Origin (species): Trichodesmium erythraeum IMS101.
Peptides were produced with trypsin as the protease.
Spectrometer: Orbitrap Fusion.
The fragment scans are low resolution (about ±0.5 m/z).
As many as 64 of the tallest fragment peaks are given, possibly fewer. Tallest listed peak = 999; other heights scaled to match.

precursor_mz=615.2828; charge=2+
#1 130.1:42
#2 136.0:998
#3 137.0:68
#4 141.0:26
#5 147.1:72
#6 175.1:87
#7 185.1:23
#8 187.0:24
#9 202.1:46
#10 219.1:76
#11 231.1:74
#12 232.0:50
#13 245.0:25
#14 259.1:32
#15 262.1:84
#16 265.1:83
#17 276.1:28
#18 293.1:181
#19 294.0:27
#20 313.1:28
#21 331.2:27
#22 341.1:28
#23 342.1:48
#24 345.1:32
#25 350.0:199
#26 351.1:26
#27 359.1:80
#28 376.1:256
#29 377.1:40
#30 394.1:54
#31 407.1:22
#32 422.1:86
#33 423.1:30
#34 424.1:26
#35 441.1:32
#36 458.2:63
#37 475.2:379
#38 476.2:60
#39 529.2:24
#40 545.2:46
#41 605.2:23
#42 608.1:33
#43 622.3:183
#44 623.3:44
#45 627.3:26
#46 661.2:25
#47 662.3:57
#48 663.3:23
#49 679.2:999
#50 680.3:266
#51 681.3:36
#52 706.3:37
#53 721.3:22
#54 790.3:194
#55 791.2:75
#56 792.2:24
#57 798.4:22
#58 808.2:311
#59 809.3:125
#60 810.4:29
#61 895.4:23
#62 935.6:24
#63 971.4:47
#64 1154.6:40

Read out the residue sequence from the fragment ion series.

Since the precursor at m/z 615.2828 has charge 2+, its neutral mass is 1228.551 Da.

y ladder (C-terminus first), start = water + proton (19.018):
y1 175.1: +156.1 = R
y2 262.1: +87.0 = S
y3 376.1: +114.0 = N
y4 475.2: +99.1 = V
y5 622.3: +147.1 = F
y6 679.2: +56.9 = G
y7 808.2: +129.0 = E
y8 971.4: +163.2 = Y
What remains between the final y ion and the whole peptide (MH+)? 258.2 = a gap consistent with E + E

b ions read from the N-terminal end; the starting point is a proton (1.007):
b2 259.1: +258.1 = a gap consistent with E + E
b3 422.1: +163.0 = Y
b(n) 608.1: +186.0 = maybe W, or A + D, or E + G, or S + V; order not shown

From these steps alone: <gap 258.1>YEGFVNSR.

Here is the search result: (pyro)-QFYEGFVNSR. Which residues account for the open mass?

258.1: (pyro)-QF, 258.100 by calculation
Total: 1228.551 Da calculated, 1228.551 Da from the precursor.

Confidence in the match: 99%
Peaks accounted for:
  175.1 y1 +R
  262.1 y2 +S
  376.1 y3 +N
  475.2 y4 +V
  622.3 y5 +F
  679.2 y6 +G
  808.2 y7 +E
  971.4 y8 +Y
  259.1 b2 +(pyro)-QF
  422.1 b3 +Y
  608.1 b5 +EG
  245.0 y2-17
  359.1 y3-17
  458.2 y4-17
  605.2 y5-17
  661.2 y6-18
  662.3 y6-17
  790.3 y7-18
  231.1 a2
  394.1 a3
  136.0 imm Y
  377.1 y3 isotope
  423.1 b3 isotope
  476.2 y4 isotope
  623.3 y5 isotope
  663.3 y6-17 isotope
  680.3 y6 isotope
  809.3 y7 isotope